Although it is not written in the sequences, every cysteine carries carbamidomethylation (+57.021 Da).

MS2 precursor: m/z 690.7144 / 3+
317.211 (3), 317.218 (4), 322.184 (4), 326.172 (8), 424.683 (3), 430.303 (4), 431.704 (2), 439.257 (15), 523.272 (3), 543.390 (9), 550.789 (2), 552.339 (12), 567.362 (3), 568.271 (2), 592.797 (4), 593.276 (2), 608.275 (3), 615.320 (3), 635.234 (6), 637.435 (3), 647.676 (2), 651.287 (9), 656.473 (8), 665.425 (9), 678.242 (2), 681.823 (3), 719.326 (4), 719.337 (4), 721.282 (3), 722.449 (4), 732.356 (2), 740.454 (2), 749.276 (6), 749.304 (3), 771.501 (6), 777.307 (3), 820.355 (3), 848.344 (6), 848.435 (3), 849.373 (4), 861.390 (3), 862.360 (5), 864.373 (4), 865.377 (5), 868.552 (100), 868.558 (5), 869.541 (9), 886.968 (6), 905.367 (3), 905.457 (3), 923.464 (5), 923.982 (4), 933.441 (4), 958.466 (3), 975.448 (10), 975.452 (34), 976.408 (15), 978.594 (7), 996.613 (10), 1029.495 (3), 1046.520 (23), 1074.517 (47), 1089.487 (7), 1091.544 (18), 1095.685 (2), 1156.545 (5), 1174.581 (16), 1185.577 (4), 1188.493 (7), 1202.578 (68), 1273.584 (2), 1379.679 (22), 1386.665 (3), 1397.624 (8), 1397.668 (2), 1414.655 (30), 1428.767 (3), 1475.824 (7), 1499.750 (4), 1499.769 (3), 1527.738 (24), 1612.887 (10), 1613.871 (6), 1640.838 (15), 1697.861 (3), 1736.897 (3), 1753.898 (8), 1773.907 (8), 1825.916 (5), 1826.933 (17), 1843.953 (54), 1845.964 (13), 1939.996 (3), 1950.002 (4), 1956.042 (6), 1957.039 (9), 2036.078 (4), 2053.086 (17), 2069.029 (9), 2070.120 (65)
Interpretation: LIACHHENVQPDILILGK
Chance of being right: 99%
Modified residues: only the fixed ones | Elemental formula: C92H152N26O26S | Bonds covered: 14 of 17 | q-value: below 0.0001 | Protein match: ornithine aminotransferase (rocD, A0A3M7TM28) | Position in protein: 247-264 | Stretches of unproven order: E7-N8, L16-K18
What each peak is: y3 (317.218), PDI internal (326.172), y4 (430.303), PDIL internal (439.257), y5 (543.390), PDILI internal (552.339), b10-NH3²⁺ (593.276), y16³⁺ (615.320), y6 (656.473), PDILIL internal (665.425), b6 (732.356), y7 (771.501), y8 (868.552), y15²⁺ (886.968), b8 (975.448), y9-H2O (978.594), y9 (996.613), a9 (1046.520), b9 (1074.517), y10 (1095.685), a10 (1174.581), b10 (1202.578), a12 (1386.665), b12-NH3 (1397.624), b12 (1414.655), y13 (1475.824), a13 (1499.750), b13 (1527.738), y14 (1612.887), b14 (1640.838), b15-NH3 (1736.897), b15 (1753.898), y16-NH3 (1826.933), y16 (1843.953), y17-NH3 (1939.996), y17 (1957.039), p (2070.120)

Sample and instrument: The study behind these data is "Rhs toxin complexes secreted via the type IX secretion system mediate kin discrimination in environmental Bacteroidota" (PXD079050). The sample was taken from Chryseobacterium nematophagum. Enzyme used for proteolysis: trypsin. Measured on timsTOF HT.